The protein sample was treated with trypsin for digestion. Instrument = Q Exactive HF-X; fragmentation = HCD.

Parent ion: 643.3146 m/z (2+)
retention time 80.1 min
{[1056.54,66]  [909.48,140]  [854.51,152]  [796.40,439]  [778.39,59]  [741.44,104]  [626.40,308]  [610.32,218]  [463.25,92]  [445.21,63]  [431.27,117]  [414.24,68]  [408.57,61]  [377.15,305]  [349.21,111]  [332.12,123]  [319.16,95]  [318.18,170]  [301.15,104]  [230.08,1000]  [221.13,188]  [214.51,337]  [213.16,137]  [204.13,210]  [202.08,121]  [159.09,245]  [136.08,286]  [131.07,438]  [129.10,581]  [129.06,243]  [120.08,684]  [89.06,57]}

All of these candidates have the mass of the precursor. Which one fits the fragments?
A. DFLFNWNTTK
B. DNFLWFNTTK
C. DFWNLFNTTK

B, peptide DNFLWFNTTK. Matched b and y ions by option: 2 for A, 8 for B and 3 for C.

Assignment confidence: 99%
Matched peaks:
  120.08 Imm-F
  129.10 y1-H2O
  159.09 Imm-W
  202.08 a2
  230.08 b2
  349.21 y3
  377.15 b3
  463.25 y4
  610.32 y5
  778.39 y6-H2O
  796.40 y6
  909.48 y7
  1056.54 y8